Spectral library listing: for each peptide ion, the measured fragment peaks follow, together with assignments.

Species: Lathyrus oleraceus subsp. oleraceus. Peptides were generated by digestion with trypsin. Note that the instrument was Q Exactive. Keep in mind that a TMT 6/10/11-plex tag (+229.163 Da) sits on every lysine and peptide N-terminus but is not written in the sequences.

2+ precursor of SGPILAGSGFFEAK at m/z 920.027
110.072 ... 118;
120.081 ... 74 = immonium F;
155.081 ... 39;
157.133 ... 17;
173.129 ... 18;
173.150 ... 79;
175.119 ... 35;
175.156 ... 24;
183.149 ... 38;
186.153 ... 37;
188.121 ... 18;
188.160 ... 43;
197.128 ... 20;
207.124 ... 32;
211.144 ... 32;
228.583 ... 19;
230.170 ... 701 = tag ion;
248.181 ... 30;
251.896 ... 21;
253.249 ... 999;
255.255 ... 951;
257.261 ... 754;
258.422 ... 25;
259.269 ... 566;
274.217 ... 23;
289.206 ... 35 = a1;
317.202 ... 110 = b1;
322.990 ... 24;
331.254 ... 30;
345.197 ... 33;
351.311 ... 40;
359.875 ... 23;
374.223 ... 115 = b2;
376.276 ... 160 = y1;
384.745 ... 27;
399.801 ... 25;
415.250 ... 39;
447.313 ... 143 = y2;
471.279 ... 37 = b3;
474.335 ... 25;
486.285 ... 52;
489.361 ... 54;
556.365 ... 309 = a4;
576.355 ... 74 = y3;
584.359 ... 194 = b4;
605.357 ... 36;
624.042 ... 30;
627.711 ... 28;
633.356 ... 82;
669.449 ... 65 = a5;
697.445 ... 168 = b5;
746.441 ... 49;
768.489 ... 42 = b6;
792.524 ... 119;
825.507 ... 42 = b7;
833.474 ... 58;
849.415 ... 78;
903.563 ... 43;
927.513 ... 50 = y6;
1071.567 ... 75 = y8;
1088.630 ... 42;
1142.609 ... 71 = y9;
1176.835 ... 42;
1726.028 ... 57
Conf.: secure, 99%

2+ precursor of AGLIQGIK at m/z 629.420
120.081 ... 12;
155.126 ... 15;
173.150 ... 42;
175.156 ... 18;
186.153 ... 49;
188.160 ... 46;
229.186 ... 14;
230.170 ... 698 = tag ion;
242.150 ... 12;
247.197 ... 29;
253.245 ... 999;
255.251 ... 888;
257.258 ... 700;
259.264 ... 586;
263.087 ... 11;
273.212 ... 104 = a1;
301.207 ... 110 = b1;
330.234 ... 68 = a2;
351.312 ... 41;
358.228 ... 265 = b2;
365.238 ... 11;
374.261 ... 14;
376.276 ... 252 = y1;
402.256 ... 82;
406.264 ... 19;
430.286 ... 24;
443.318 ... 138 = a3;
471.313 ... 300 = b3;
475.345 ... 24;
477.349 ... 16;
489.361 ... 33 = y2;
497.765 ... 12;
501.323 ... 95;
539.340 ... 75;
546.382 ... 154 = y3;
556.404 ... 27 = a4;
560.299 ... 13;
584.397 ... 67 = b4;
592.316 ... 20;
597.359 ... 14;
600.393 ... 78;
620.310 ... 68;
639.404 ... 15;
657.412 ... 20 = y4-NH3;
659.467 ... 38;
668.360 ... 15;
674.439 ... 50 = y4;
712.457 ... 40 = b5;
713.473 ... 45;
719.378 ... 17;
769.475 ... 67 = b6;
784.514 ... 37;
787.404 ... 20;
787.523 ... 29 = y5;
883.572 ... 19;
900.490 ... 23;
937.780 ... 20;
958.635 ... 22;
1099.705 ... 24;
1100.599 ... 22;
1100.709 ... 100;
1103.594 ... 28;
1103.719 ... 49;
1257.722 ... 55
Conf.: secure, 99%

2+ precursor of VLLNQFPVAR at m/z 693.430
110.071 ... 138;
112.087 ... 25 = immonium R-NH3;
116.071 ... 31;
120.081 ... 141 = immonium F;
136.076 ... 49;
158.092 ... 26 = y1-NH3;
169.134 ... 61;
173.150 ... 60;
175.119 ... 212 = y1;
186.153 ... 64;
188.160 ... 47;
197.129 ... 65;
226.082 ... 29;
230.170 ... 793 = tag ion;
243.109 ... 54;
246.156 ... 29 = y2;
247.197 ... 34;
248.181 ... 81;
253.251 ... 999;
255.252 ... 879;
257.264 ... 661;
259.265 ... 542;
268.165 ... 31 = int PVA;
273.212 ... 25;
301.243 ... 165 = a1;
315.260 ... 37;
328.254 ... 23;
329.239 ... 255 = b1;
341.218 ... 24 = int LLN;
343.254 ... 51;
349.243 ... 24;
351.311 ... 47;
356.192 ... 25 = int LNQ;
358.228 ... 95;
376.276 ... 126;
397.353 ... 25;
425.250 ... 95 = y4-NH3;
442.277 ... 52 = y4;
442.323 ... 194 = b2;
457.251 ... 41;
457.298 ... 44;
475.345 ... 39;
499.346 ... 31;
552.306 ... 23;
555.407 ... 105 = b3;
570.382 ... 33;
589.345 ... 49 = y5;
616.346 ... 31;
669.450 ... 148 = b4;
686.476 ... 47;
717.404 ... 36 = y6;
753.516 ... 26;
769.511 ... 33 = a5;
797.510 ... 171 = b5;
805.406 ... 26;
814.419 ... 25 = y7-NH3;
831.449 ... 58 = y7;
944.580 ... 46 = b6;
1057.622 ... 126 = y9;
1060.487 ... 26;
1227.723 ... 62;
1228.719 ... 253;
1230.724 ... 162;
1385.855 ... 231 = precursor
Conf.: secure, 99%